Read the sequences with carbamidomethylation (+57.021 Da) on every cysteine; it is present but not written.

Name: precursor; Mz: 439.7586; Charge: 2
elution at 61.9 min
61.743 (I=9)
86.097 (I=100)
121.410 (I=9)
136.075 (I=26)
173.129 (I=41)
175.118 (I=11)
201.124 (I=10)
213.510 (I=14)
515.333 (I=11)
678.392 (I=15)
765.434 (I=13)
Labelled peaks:
175.118,y1
515.333,y4
678.392,y5
765.434,y6
201.124,b2
173.129,a2
86.097,imm L/I
136.075,imm Y
Candidate: LSYNILR - very high
Chemical formula: C40H67N11O11
Calculated monoisotopic mass: 877.5022 Da
Error: +0.6 ppm
Share of listed intensity explained: 88%
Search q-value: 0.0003
Neutral mass: 877.503 Da
Order not shown by the fragments: N4-L6

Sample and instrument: The sample originates from Microbacterium sp. Conditions of this sample: strain: Viu2A. The digestion used trypsin. Source instrument: Q Exactive HF.